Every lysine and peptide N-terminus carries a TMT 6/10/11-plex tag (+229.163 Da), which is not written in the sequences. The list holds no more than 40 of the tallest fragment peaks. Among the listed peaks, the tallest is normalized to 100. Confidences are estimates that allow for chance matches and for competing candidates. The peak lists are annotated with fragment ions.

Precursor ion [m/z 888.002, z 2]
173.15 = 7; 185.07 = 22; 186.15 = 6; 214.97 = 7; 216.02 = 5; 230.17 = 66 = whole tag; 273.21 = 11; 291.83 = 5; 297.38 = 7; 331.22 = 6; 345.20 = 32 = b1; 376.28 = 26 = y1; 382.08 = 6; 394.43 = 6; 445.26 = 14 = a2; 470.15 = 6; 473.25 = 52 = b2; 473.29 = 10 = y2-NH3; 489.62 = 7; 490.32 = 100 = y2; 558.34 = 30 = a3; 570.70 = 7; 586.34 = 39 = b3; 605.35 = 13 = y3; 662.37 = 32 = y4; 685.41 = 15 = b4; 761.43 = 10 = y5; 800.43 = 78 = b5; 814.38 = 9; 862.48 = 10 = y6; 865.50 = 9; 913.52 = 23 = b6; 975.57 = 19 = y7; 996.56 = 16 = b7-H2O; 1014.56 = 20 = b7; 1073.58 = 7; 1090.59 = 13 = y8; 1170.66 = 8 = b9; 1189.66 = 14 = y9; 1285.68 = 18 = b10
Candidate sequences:
1. DQIVDLTVGN(deam)NK: high, 99%
Elemental formula: C71[13C]8H133N17[15N]2O26
Theoretical neutral mass: 1773.9878 Da
Explained intensity: 83%
Cleavages seen: 11 of 11
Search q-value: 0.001
Organism: Homo sapiens
Observed mass: 1773.989 Da
Order not shown by the fragments: none

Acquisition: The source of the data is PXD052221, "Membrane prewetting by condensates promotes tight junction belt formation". Organism of origin: Canis lupus familiaris. The sample: strain: MDCK-II. Proteolysis: trypsin. For these measurements the instrument was Orbitrap Fusion Lumos.